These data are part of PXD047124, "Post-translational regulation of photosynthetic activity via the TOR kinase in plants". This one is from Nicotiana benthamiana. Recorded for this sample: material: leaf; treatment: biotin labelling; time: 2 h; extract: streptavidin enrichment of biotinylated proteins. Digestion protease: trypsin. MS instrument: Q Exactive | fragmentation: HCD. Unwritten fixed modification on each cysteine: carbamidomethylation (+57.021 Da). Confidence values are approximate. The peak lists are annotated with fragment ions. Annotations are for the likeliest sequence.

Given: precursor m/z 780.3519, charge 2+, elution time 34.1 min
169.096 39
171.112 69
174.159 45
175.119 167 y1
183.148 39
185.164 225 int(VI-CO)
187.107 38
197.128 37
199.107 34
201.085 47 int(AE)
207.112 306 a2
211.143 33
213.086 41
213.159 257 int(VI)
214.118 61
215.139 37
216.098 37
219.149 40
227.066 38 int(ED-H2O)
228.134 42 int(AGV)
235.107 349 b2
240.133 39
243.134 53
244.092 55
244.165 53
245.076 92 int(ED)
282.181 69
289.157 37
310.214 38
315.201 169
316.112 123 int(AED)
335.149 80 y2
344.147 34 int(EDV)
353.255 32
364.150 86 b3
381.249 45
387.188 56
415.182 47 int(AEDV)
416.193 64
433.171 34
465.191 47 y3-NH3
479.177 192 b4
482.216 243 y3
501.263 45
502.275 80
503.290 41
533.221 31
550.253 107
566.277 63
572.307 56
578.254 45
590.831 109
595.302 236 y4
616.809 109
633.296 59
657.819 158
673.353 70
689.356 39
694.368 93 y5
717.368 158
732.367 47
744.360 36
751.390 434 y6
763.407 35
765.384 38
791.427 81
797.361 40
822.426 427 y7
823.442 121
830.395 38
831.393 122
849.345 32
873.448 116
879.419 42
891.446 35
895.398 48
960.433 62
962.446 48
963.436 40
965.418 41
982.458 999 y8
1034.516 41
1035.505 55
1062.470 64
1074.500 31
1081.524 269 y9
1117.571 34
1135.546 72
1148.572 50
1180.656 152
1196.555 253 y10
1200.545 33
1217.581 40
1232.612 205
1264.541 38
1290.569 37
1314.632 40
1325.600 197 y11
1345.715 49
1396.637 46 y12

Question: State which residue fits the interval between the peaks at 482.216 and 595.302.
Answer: Difference 113.086, in line with leucine or isoleucine (L/I) (residue mass 113.084).

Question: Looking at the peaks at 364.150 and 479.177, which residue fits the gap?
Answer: A difference of 115.027 is observed; it matches aspartate (D), residue mass 115.027.

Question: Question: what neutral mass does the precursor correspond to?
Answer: The calculation (m/z − 1.00728) × 2 returns 1558.689 Da.

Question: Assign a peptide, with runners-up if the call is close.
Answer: YAEDVCAGVIFCR
Estimated probability: 99%